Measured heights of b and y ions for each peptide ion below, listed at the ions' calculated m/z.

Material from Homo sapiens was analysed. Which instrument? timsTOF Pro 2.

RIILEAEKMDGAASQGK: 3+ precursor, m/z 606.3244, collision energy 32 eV
204.134	866	y2
313.205	200	b5^2+
332.193	200	y3
367.177	999	y8^2+
383.277	441	b3
419.225	191	y4
432.698	316	y9^2+
490.262	308	y5
496.361	733	b4
496.745	266	y10^2+
542.813	691	b9^2+
561.266	300	y11^2+
561.299	191	y6
596.785	583	y12^2+
600.326	266	b10^2+
618.321	500	y7
625.403	541	b5
661.306	483	y13^2+
696.440	433	b6
733.348	608	y8
743.390	175	b14^2+
807.419	225	b15^2+
825.483	608	b7
864.388	649	y9
953.578	92	b8
992.483	250	y10
1121.526	475	y11
1256.667	225	b11

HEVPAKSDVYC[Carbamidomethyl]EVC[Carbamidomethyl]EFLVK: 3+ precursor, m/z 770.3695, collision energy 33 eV
267.109	324	b2
366.177	305	b3
432.714	305	b8^2+
447.741	169	y7^2+
482.248	513	b9^2+
506.334	156	y4
534.267	603	b5
563.780	999	b10^2+
635.376	415	y5
643.795	208	b11^2+
662.362	246	b6
673.810	616	y10^2+
708.317	221	b12^2+
757.851	298	b13^2+
795.407	78	y6
837.866	590	b14^2+
864.421	175	b8
894.475	311	y7
902.387	487	b15^2+
963.489	71	b9
972.466	688	y16^2+
975.922	182	b16^2+
1022.000	337	y17^2+
1023.518	156	y8
1032.464	441	b17^2+
1081.998	156	b18^2+
1086.521	363	y18^2+
1126.553	331	b10
1183.549	169	y9
1286.583	175	b11
1346.612	344	y10
1415.626	97	b12
1445.680	169	y11
1647.739	162	y13

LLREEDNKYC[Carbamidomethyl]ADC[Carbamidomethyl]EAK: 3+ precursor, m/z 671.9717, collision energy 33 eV
507.223	415	y4
572.742	765	y9^2+
581.299	753	b9^2+
622.250	999	y5
629.763	376	y10^2+
641.362	143	b5
687.277	415	y11^2+
693.287	298	y6
754.346	765	b12^2+
756.389	830	b6
834.361	791	b13^2+
853.318	143	y7
870.432	311	b7
894.370	532	y14^2+
934.401	973	b15^2+
998.527	649	b8
1016.381	454	y8
1321.620	467	b10

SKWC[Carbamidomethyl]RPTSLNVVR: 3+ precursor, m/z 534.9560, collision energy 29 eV
216.134	126	b2
402.214	187	b3
487.299	233	y4
521.312	243	y9^2+
600.383	331	y5
601.327	541	y10^2+
615.806	182	b10^2+
694.367	999	y11^2+
758.414	126	y12^2+
788.462	107	y7
885.515	196	y8
916.446	219	b7
1003.478	56	b8
1230.605	47	b10
1329.673	47	b11

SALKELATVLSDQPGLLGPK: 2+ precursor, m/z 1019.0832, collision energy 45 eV
301.187	999	y3
529.298	420	b5
642.382	782	b6
681.429	145	y7
713.419	319	b7
1011.547	898	y10
1124.631	304	y11
1508.868	348	y15

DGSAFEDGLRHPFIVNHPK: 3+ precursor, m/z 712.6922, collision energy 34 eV
244.166	202	y2
260.088	230	b3
331.125	451	b4
354.214	384	y6^2+
381.224	403	y3
427.748	615	y7^2+
476.274	749	y8^2+
478.193	202	b5
495.267	221	y4
524.738	240	b10^2+
544.804	807	y9^2+
593.268	490	b11^2+
594.336	211	y5
622.854	106	y10^2+
641.794	461	b12^2+
679.396	96	y11^2+
707.420	739	y6
707.907	836	y12^2+
715.328	922	b13^2+
765.420	999	y13^2+
771.870	500	b14^2+
821.405	221	b15^2+
829.942	653	y14^2+
854.488	836	y7
878.426	864	b16^2+
903.476	624	y15^2+
938.995	384	y16^2+
946.956	135	b17^2+
951.541	538	y8
1048.469	202	b10
1088.600	500	y9
1185.528	730	b11

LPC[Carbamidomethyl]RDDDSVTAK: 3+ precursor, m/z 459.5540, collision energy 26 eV
319.198	313	y3
583.759	220	y10^2+
620.325	381	y6
632.285	999	y11^2+
959.389	559	b8

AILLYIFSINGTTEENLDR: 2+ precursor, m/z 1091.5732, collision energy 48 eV
411.297	320	b4
517.273	200	y4
574.360	599	b5
687.444	200	b6
876.406	220	y7
1148.518	200	y10
1261.602	999	y11
1495.702	699	y13
1608.786	480	y14

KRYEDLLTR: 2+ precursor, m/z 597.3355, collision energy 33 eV
502.335	545	y4
692.336	999	b5
805.420	568	b6
909.468	659	y7
1019.552	272	b8

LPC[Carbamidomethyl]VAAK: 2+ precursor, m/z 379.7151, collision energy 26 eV
218.150	300	y2
289.187	656	y3
371.175	282	b3
388.255	374	y4
548.286	999	y5
645.339	656	y6

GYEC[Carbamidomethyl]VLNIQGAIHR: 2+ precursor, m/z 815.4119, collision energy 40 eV
221.092	433	b2
312.178	247	y2
350.135	999	b3
425.262	536	y3
496.299	577	y4
510.165	113	b4
553.320	947	y5
609.234	247	b5
681.379	639	y6
722.318	247	b6
794.463	227	y7
908.506	608	y8
949.445	587	b8
1021.590	783	y9
1077.503	124	b9
1120.659	536	y10
1280.689	669	y11
1455.705	103	b13

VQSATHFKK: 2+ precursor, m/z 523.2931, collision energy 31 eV
275.208	121	y2
315.166	527	b3
422.276	680	y3
559.335	801	y4
660.383	527	y5
731.420	527	y6
771.378	110	b7
818.452	999	y7

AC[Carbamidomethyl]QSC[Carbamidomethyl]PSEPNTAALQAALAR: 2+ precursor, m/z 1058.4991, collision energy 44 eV
359.240	197	y3
360.134	338	b3
447.166	324	b4
501.314	633	y5
607.196	999	b5
629.373	141	y6
742.457	183	y7
813.494	802	y8
884.531	183	y9
920.324	563	b8
1131.419	366	b10
1196.675	324	y12
1325.717	155	y13
1509.802	352	y15
1669.833	169	y16

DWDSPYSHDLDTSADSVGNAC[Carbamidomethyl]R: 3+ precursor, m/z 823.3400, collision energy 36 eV
302.114	390	b2
406.187	658	y3
417.140	276	b3
504.173	219	b4
520.230	187	y4
577.251	528	y5
626.765	455	y12^2+
676.320	398	y6
763.352	171	y7
853.334	268	b15^2+
878.378	479	y8
896.850	374	b16^2+
949.416	999	y9
1216.491	227	b10
1331.517	414	b11
1432.565	89	b12
1519.597	179	b13